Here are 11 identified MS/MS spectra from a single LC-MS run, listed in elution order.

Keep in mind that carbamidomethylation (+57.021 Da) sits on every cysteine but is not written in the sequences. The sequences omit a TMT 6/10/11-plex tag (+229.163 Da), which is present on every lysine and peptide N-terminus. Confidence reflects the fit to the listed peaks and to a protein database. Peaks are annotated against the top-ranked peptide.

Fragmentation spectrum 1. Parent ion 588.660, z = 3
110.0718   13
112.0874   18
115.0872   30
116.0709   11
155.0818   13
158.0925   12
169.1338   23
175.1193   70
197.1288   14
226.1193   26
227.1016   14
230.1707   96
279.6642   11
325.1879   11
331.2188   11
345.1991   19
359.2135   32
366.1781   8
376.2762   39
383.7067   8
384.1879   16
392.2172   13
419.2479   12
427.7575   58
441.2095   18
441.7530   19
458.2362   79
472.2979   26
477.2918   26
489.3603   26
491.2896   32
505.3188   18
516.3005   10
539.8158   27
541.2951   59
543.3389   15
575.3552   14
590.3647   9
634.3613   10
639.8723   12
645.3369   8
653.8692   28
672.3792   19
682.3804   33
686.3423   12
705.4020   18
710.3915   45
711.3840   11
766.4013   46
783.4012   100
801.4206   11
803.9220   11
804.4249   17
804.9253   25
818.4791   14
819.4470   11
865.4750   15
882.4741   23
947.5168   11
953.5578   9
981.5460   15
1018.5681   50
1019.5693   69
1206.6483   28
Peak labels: {"y1": 175.1193, "y4": 458.2362, "y6": 686.3423, "y7": 783.4012, "y8": 882.4741, "y9": 981.5460, "y11": 1206.6483, "y13(2+)": 710.3915, "b1": 345.1991, "b3(2+)": 279.6642, "b5(2+)": 392.2172, "b6(2+)": 441.7530, "b7(2+)": 491.2896, "b8(2+)": 539.8158, "b10(2+)": 653.8692, "b11(2+)": 682.3804, "y1-NH3": 158.0925, "y3-NH3": 384.1879, "y4-NH3": 441.2095, "b3-NH3": 541.2951, "b5-NH3": 766.4013, "b5-NH3(2+)": 383.7067, "b6-NH3": 865.4750, "internal GP": 155.0818, "internal VP-CO": 169.1338, "internal VP": 197.1288, "internal PQ": 226.1193, "internal PE": 227.1016, "internal PQV": 325.1879, "immonium R-NH3": 112.0874, "tag ion": 230.1707}
Putative peptide: DGRPQVVPVEGPER (confidence 0.99)
Backbone bonds with an ion: 9 of 13
Protein: Tenascin-X (TNXB, P22105)

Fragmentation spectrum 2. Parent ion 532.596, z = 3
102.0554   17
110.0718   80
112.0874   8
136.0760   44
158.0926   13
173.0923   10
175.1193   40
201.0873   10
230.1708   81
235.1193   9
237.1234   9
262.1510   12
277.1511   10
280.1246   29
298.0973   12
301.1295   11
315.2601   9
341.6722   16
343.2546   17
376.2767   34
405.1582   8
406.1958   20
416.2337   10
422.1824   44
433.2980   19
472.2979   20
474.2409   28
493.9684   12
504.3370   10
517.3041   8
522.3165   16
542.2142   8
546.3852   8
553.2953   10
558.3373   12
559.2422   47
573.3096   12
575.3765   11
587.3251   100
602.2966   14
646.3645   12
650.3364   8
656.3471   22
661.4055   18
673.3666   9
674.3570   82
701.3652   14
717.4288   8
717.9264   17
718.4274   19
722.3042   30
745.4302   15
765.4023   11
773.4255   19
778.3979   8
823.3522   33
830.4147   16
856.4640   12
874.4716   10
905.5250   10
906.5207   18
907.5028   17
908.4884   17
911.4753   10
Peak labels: {"y1": 175.1193, "y2": 262.1510, "y3": 422.1824, "y4": 559.2422, "y4(2+)": 280.1246, "y5": 722.3042, "y6": 823.3522, "b1": 343.2546, "b2": 472.2979, "b3": 587.3251, "b4": 674.3570, "b5": 773.4255, "b6": 874.4716, "y1-NH3": 158.0926, "y3-NH3": 405.1582, "y4-NH3": 542.2142, "b4-H2O": 656.3471, "b6-H2O": 856.4640, "a1": 315.2601, "a4": 646.3645, "a5": 745.4302, "internal HC": 298.0973, "internal YH": 301.1295, "immonium E": 102.0554, "immonium H": 110.0718, "immonium R-NH3": 112.0874, "immonium Y": 136.0760, "tag ion": 230.1708}
Putative peptide: LEDSVTYHCSR (confidence 0.99)
Backbone bonds with an ion: 10 of 10
Protein: Complement factor B (CFB, P00751)

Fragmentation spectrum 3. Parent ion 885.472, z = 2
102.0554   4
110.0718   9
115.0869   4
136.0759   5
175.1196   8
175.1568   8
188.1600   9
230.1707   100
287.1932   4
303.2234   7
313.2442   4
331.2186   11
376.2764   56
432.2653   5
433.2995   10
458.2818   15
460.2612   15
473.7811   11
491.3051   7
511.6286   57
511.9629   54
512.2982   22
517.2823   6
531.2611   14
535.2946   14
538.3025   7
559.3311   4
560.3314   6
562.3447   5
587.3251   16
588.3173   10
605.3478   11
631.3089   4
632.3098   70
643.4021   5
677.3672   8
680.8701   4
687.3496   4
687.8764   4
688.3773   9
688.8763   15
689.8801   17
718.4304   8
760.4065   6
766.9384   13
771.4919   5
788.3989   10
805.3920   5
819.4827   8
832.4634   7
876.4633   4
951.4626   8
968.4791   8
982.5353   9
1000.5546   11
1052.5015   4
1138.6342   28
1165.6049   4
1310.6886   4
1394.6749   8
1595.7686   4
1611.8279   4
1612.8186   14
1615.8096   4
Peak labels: {"y1": 376.2764, "y2": 491.3051, "y3": 605.3478, "y4": 718.4304, "y5": 819.4827, "y6": 982.5353, "y8": 1138.6342, "y10": 1310.6886, "b1": 331.2186, "b2": 460.2612, "b3": 517.2823, "b4": 632.3098, "b6": 788.3989, "b7": 951.4626, "b8": 1052.5015, "b9": 1165.6049, "b11": 1394.6749, "y3-NH3": 588.3173, "a1": 303.2234, "a2": 432.2653, "a6": 760.4065, "parent-H2O(2+)": 876.4633, "immonium E": 102.0554, "immonium Y": 136.0759, "tag ion": 230.1707}
Putative peptide: TEGDGVYTLNDK (confidence 0.99)
Backbone bonds with an ion: 10 of 11

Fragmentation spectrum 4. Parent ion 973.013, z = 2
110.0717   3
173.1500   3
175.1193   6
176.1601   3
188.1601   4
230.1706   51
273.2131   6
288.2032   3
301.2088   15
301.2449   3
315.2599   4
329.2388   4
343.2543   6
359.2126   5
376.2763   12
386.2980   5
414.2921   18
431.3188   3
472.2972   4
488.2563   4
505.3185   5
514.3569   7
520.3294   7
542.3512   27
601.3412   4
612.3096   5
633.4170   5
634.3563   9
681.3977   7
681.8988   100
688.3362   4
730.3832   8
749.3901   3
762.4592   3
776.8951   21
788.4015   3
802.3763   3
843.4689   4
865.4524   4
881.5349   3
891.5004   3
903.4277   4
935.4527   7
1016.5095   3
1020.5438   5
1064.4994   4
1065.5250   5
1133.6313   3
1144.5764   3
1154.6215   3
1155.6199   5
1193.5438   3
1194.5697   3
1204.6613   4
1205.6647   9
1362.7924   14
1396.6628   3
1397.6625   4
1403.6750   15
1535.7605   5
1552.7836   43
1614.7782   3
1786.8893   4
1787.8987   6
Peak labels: {"y1": 376.2763, "y2": 505.3185, "y3": 634.3563, "y4": 749.3901, "y6": 935.4527, "y7": 1064.4994, "y8": 1193.5438, "y10": 1403.6750, "b1": 301.2088, "b2": 414.2921, "b3": 542.3512, "b6": 881.5349, "a1": 273.2131, "a2": 386.2980, "a3": 514.3569, "tag ion": 230.1706}
Putative peptide: ALQPLEEGEDEEK (confidence 0.99)
Backbone bonds with an ion: 10 of 12
Protein: Major vault protein (MVP, Q14764)

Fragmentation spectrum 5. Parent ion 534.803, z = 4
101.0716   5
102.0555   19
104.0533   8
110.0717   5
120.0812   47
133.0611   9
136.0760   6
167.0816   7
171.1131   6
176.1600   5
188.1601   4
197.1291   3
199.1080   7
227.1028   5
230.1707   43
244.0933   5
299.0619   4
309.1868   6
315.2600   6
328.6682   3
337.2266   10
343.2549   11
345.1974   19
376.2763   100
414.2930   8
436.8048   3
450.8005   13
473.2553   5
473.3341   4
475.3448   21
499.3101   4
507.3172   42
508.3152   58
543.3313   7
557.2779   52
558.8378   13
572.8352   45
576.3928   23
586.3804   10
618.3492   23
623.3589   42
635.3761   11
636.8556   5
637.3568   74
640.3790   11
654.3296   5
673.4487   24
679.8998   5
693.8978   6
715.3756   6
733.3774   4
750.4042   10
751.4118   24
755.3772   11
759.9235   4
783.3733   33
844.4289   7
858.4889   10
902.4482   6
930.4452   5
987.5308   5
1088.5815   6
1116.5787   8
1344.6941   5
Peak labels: {"y1": 376.2763, "y2": 507.3172, "y3": 635.3761, "y4": 750.4042, "b1": 343.2549, "b2": 414.2930, "b3": 543.3313, "b4(2+)": 450.8005, "b5(2+)": 508.3152, "b6(2+)": 572.8352, "b7(2+)": 637.3568, "b8(2+)": 693.8978, "b9(2+)": 751.4118, "y3-NH3": 618.3492, "y4-NH3": 733.3774, "b5-H2O(2+)": 499.3101, "a1": 315.2600, "internal DQ": 244.0933, "immonium Q": 101.0716, "immonium E": 102.0555, "immonium M": 104.0533, "tag ion": 230.1707}
Putative peptide: IAEKDEEIDQMK (confidence 0.99)
Backbone bonds with an ion: 11 of 11
Protein: Myosin-1 (MYH1, P12882)
Likely co-fragmented peptide: DPDPEFPTVK [z=3] - y2 475.3448, b3 557.2779, y3 576.3928, b4 654.3296, y4 673.4487, b5 783.3733, b6 930.4452

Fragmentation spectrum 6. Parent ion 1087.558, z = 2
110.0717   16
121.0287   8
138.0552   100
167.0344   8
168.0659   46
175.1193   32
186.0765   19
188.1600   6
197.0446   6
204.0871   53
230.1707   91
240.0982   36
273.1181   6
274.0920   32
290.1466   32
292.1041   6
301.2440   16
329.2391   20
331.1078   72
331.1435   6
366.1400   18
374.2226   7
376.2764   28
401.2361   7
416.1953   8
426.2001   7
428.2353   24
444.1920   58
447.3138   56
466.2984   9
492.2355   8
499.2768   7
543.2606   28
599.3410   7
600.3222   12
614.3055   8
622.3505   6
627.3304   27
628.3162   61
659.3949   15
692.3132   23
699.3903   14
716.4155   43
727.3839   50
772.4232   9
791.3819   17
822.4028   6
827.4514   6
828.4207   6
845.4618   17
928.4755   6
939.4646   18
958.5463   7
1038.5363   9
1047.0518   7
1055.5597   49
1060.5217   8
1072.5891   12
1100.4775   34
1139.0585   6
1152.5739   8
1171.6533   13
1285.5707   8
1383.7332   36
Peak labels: {"y1": 376.2764, "y2": 447.3138, "y4": 659.3949, "y5": 716.4155, "y6": 845.4618, "y7": 958.5463, "y8": 1072.5891, "y9": 1171.6533, "y11": 1383.7332, "b2": 492.2355, "b4": 692.3132, "b5": 791.3819, "y5-NH3": 699.3903, "y6-H2O": 827.4514, "y8-NH3": 1055.5597, "b2-CH4SO": 428.2353, "b4-CH4SO": 628.3162, "b5-CH4SO": 727.3839, "b7-CH4SO": 939.4646, "b8-CH4SO": 1038.5363, "b9-CH4SO": 1152.5739, "internal PDVN": 426.2001, "tag ion": 230.1707}
Putative peptide: M[Oxidation]DAEVPDVNIEGPDAK (confidence 0.99)
Backbone bonds with an ion: 11 of 15
Protein: Neuroblast differentiation-associated protein AHNAK (AHNAK, Q09666)

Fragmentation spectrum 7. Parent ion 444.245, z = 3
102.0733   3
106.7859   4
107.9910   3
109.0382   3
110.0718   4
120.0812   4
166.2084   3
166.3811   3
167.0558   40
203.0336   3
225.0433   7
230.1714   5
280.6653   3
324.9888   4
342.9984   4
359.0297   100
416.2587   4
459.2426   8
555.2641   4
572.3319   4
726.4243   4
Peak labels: {"y3": 416.2587, "b2": 459.2426, "b3": 572.3319, "tag ion": 230.1714}
Putative peptide: DNLLDDLQR (confidence 0.90)
Backbone bonds with an ion: 3 of 8
Protein: Desmin (DES, P17661)

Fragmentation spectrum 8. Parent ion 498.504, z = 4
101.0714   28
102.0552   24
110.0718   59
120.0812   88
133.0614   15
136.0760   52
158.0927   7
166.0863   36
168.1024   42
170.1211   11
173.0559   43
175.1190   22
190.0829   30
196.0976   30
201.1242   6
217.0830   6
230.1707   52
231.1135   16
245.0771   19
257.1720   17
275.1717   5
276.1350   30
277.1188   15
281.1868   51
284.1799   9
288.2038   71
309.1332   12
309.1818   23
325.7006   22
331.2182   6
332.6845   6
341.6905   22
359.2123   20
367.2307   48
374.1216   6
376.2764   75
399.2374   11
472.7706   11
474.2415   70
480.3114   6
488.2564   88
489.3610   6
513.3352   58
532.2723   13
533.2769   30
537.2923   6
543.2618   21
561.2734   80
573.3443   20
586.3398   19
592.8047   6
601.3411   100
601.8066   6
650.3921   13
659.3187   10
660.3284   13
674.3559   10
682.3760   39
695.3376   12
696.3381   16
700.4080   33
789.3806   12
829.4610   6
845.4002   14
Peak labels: {"y1": 376.2764, "y2": 513.3352, "y2(2+)": 257.1720, "y3": 650.3921, "y3(2+)": 325.7006, "y4(2+)": 399.2374, "y5(2+)": 472.7706, "y6(2+)": 537.2923, "y7(2+)": 601.8066, "y8(2+)": 659.3187, "b1": 359.2123, "b2": 474.2415, "b3": 561.2734, "b4": 674.3559, "b5": 789.3806, "y7-H2O(2+)": 592.8047, "b3-H2O": 543.2618, "a1": 331.2182, "a3": 533.2769, "internal DEE": 374.1216, "immonium E": 102.0552, "immonium H": 110.0718, "immonium F": 120.0812, "tag ion": 230.1707}
Putative peptide: EDSLDEEFFHHK (confidence 0.99)
Backbone bonds with an ion: 11 of 11
Protein: Transport and Golgi organization protein 1 homolog (MIA3, Q5JRA6)

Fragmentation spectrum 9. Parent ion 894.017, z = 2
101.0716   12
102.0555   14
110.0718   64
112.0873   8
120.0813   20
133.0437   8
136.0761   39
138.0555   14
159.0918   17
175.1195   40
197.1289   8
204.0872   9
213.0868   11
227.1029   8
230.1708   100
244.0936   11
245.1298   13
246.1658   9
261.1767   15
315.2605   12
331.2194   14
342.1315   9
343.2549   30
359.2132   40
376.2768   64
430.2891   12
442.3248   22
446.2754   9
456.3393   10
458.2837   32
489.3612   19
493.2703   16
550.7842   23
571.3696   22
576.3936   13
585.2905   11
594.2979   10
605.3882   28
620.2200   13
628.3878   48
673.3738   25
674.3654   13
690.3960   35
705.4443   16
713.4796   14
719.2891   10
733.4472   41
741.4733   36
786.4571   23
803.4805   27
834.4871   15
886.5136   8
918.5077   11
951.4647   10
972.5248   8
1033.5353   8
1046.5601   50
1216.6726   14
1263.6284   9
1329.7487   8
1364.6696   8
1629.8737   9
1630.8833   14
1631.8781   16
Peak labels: {"y1": 376.2768, "y2": 489.3612, "y3": 576.3936, "y4": 705.4443, "y5": 834.4871, "y7": 1046.5601, "y9": 1216.6726, "y10": 1329.7487, "b1": 359.2132, "b2": 458.2837, "b3": 571.3696, "b4": 628.3878, "b5": 741.4733, "a1": 331.2194, "a2": 430.2891, "a5": 713.4796, "internal PDE": 342.1315, "immonium E": 102.0555, "tag ion": 230.1708}
Putative peptide: EVLGLPDEESIK (confidence 0.99)
Backbone bonds with an ion: 10 of 11
Protein: ABC-type organic anion transporter ABCA8 (ABCA8, O94911)

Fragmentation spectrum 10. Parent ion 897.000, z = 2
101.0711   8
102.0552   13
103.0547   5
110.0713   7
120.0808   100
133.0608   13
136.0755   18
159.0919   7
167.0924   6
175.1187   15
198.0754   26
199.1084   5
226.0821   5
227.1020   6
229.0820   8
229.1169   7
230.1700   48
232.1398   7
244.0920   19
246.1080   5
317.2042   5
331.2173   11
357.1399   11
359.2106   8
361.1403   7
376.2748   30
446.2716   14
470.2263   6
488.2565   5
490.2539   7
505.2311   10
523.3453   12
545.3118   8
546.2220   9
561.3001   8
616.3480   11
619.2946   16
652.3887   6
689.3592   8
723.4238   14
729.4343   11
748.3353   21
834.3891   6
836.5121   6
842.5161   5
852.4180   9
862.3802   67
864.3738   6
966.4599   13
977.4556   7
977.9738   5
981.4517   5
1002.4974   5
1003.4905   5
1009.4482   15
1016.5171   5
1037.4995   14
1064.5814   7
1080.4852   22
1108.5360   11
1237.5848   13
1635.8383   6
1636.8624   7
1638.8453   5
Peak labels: {"y1": 376.2748, "y10(2+)": 689.3592, "b1": 317.2042, "b3": 545.3118, "b4": 616.3480, "b5": 729.4343, "b6": 842.5161, "immonium E": 102.0552, "tag ion": 230.1700}
Putative peptide: SVEAILEESTEK (confidence 0.90)
Backbone bonds with an ion: 7 of 11
Protein: Ubiquitin carboxyl-terminal hydrolase 47 (USP47, Q96K76)

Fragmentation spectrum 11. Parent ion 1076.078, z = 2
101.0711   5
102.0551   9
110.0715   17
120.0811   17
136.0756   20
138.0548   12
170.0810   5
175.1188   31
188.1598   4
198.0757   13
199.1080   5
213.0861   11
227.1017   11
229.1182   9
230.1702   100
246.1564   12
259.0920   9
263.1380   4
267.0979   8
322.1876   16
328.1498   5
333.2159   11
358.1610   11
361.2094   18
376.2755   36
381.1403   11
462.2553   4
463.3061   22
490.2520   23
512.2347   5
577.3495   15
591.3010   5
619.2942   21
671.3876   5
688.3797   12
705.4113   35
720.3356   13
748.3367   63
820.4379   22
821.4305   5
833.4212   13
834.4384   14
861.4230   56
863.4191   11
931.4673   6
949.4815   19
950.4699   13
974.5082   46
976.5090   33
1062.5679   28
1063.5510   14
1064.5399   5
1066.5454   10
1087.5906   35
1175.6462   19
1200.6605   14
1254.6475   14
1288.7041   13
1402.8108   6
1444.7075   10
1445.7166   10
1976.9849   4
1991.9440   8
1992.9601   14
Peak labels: {"y1": 376.2755, "y2": 463.3061, "y3": 577.3495, "y4": 705.4113, "y5": 820.4379, "y6": 949.4815, "y7": 1062.5679, "y8": 1175.6462, "b5": 863.4191, "b6": 976.5090, "y4-NH3": 688.3797, "y6-H2O": 931.4673, "internal EDL": 358.1610, "immonium Q": 101.0711, "immonium E": 102.0551, "immonium F": 120.0811, "tag ion": 230.1702}
Putative peptide: FEEDLLLLEDQNSK (confidence 0.90)
Backbone bonds with an ion: 9 of 13
Protein: Myosin-14 (MYH14, Q7Z406)

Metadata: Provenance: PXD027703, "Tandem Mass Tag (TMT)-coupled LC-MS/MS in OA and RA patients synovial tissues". Origin (species): Homo sapiens. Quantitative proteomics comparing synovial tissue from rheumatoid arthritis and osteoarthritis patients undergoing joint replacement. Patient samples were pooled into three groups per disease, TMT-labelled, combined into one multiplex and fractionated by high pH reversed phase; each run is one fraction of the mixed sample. Experimental condition: run type: fraction series; material: synovial tissue; mixed groups: rheumatoid arthritis pools and osteoarthritis pools; extract: high pH reversed-phase peptide fraction. Cleavage enzyme: trypsin. MS instrument: Q Exactive | fragmentation: HCD.